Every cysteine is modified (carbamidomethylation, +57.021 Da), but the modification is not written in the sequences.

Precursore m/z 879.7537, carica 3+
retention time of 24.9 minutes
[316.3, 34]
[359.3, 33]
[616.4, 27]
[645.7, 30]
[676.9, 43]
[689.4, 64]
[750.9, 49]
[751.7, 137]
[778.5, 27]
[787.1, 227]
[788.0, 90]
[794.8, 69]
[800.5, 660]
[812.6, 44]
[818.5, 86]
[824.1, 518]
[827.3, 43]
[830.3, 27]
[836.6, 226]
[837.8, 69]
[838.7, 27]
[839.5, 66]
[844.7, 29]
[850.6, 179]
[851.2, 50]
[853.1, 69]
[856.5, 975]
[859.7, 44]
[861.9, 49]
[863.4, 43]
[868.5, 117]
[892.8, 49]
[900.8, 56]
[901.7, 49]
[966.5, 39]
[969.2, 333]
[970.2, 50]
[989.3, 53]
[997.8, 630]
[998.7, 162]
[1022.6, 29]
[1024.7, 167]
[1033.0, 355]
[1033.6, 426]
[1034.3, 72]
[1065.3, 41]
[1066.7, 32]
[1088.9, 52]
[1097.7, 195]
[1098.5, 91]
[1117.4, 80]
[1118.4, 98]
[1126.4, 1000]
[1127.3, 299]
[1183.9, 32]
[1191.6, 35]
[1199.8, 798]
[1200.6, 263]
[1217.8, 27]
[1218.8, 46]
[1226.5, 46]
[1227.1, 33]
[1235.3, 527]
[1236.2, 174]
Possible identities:
1) APAFGEAGHQVGYNNYGGYQQRPR: secure, 99%
Mods: none | Elemental formula: C116H165N37O35 | Error: +4.7 ppm | Share of listed intensity explained: 62% | Protein match: Probable eukaryotic initiation factor 4A (Tb10.61.2130, Q388E8) | Protein positions: 66-89 | Protein's organism: Trypanosoma brucei | Precursor neutral mass: 2636.239 Da
Matched peaks:
  676.9 y11^2
  787.1 y13^2
  800.5 y21^3
  824.1 y22^3
  836.6 y14^2
  856.5 y23^3
  966.5 b10
  969.2 y16^2
  997.8 y17^2
  1033.0 y18^2
  1097.7 y19^2
  1126.4 y20^2
  1199.8 y21^2
  1235.3 y22^2

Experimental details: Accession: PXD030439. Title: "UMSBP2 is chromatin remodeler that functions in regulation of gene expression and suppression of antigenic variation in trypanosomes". The sample analysed here came from Trypanosoma brucei. Sample details: material: cell lysate; treatment: affinity pull-down with TbUMSBP2 bait; extract: high-salt eluate, SDS-PAGE gel band, tryptic digest. Protease: trypsin. Setup: LTQ Orbitrap, CID. Fragments were measured at unit resolution, so match them within 0.5 m/z.